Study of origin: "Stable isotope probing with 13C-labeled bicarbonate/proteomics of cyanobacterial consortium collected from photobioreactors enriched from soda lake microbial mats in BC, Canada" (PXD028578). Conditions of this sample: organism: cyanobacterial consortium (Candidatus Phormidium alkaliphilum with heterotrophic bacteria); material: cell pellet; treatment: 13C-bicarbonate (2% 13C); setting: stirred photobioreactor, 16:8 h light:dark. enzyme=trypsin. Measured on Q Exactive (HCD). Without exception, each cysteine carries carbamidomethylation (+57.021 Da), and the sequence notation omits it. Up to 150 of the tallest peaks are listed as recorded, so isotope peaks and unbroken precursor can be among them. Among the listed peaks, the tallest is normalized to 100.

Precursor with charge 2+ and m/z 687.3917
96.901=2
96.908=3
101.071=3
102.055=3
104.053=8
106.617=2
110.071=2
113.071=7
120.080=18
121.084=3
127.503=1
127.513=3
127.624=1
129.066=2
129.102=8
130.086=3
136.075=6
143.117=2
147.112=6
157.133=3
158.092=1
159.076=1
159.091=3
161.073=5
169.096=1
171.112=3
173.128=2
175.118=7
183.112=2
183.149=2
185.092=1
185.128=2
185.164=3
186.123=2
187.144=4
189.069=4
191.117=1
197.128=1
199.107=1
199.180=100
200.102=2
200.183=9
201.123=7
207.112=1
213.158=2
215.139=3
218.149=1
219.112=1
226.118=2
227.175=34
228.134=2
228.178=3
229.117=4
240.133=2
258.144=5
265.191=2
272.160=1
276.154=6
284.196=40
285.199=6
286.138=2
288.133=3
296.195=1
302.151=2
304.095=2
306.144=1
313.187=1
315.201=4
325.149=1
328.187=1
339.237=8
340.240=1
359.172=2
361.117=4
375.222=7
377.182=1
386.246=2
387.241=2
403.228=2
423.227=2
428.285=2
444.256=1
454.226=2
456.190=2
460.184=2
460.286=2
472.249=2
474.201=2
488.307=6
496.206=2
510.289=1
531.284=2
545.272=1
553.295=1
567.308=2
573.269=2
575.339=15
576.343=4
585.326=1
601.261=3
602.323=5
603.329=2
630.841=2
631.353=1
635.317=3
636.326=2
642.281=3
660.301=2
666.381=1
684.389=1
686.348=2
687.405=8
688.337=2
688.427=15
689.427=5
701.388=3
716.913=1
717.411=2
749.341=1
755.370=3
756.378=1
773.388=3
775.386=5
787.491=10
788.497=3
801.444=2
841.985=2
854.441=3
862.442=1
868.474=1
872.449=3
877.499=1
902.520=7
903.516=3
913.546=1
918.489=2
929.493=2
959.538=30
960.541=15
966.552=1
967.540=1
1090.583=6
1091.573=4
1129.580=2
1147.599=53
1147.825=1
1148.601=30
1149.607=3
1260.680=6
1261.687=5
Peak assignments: [(147.112, "y1"), (276.154, "y2"), (375.222, "y3"), (488.307, "y4"), (575.339, "y5"), (787.491, "y7"), (902.520, "y8"), (959.538, "y9"), (1090.583, "y10"), (1147.599, "y11"), (1260.680, "y12"), (630.841, "y12(2+)"), (227.175, "b2"), (284.196, "b3"), (129.102, "y1-18"), (130.086, "y1-17"), (258.144, "y2-18"), (1129.580, "y11-18"), (199.180, "a2"), (143.117, "int. LG-28"), (161.073, "int. GM-28"), (171.112, "int. LG"), (173.128, "int. LS-28"), (183.112, "int. LS-18"), (185.164, "int. VL-28"), (189.069, "int. GM"), (201.123, "int. LS"), (213.158, "int. VL"), (229.117, "int. VE"), (302.151, "int. LGM"), (304.095, "int. MGD"), (328.187, "int. DVL"), (359.172, "int. LGMG"), (361.117, "int. GMGD"), (102.055, "imm(E)"), (104.053, "imm(M)"), (200.183, "a2 isotope"), (228.178, "b2 isotope"), (285.199, "b3 isotope"), (576.343, "y5 isotope"), (788.497, "y7 isotope"), (903.516, "y8 isotope"), (960.541, "y9 isotope"), (1148.601, "y11 isotope"), (1149.607, "y11 2nd isotope"), (1261.687, "y12 isotope")]
Match: ILGMGDVLSLVEK
Match confidence: 0.99
Modifications: none
Formula: C61H108N14O19S
Mass error: +3.8 ppm
Neutral mass: 1372.769 Da